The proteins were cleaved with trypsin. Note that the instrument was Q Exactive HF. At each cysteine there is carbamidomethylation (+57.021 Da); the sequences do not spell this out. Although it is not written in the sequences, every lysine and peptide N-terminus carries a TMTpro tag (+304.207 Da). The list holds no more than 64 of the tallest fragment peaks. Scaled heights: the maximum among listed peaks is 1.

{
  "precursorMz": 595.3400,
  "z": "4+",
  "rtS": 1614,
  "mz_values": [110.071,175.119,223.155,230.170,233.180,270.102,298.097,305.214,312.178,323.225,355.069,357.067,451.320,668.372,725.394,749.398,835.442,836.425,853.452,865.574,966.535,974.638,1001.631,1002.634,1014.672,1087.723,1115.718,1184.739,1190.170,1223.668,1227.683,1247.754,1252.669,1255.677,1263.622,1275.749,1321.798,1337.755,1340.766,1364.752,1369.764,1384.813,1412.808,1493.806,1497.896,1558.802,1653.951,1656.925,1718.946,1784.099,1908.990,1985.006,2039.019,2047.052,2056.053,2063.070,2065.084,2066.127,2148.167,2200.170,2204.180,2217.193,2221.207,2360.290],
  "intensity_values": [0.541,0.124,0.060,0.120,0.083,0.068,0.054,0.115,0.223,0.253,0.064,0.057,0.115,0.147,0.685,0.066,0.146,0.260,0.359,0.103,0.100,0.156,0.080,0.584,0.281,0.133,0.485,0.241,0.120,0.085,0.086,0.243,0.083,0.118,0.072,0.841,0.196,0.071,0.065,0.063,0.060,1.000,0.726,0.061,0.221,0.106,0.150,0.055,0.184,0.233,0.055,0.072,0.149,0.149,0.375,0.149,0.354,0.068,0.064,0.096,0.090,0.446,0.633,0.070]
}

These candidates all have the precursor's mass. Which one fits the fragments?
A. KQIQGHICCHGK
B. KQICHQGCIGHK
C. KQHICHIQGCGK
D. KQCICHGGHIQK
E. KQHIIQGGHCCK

Option C. Tally of matched b and y ions: 2 for A, 3 for B, 12 for C, 2 for D and 5 for E.

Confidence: 99%
Peak labels: immonium H (110.071), intact tag (305.214), y1 (451.320), y3 (668.372), y4 (725.394), y5-NH3 (836.425), y5 (853.452), b2 (865.574), y6 (966.535), a3 (974.638), b3 (1002.634), a4 (1087.723), b4 (1115.718), a5 (1247.754), y8 (1263.622), b5 (1275.749), a6 (1384.813), b6 (1412.808), b8 (1653.951)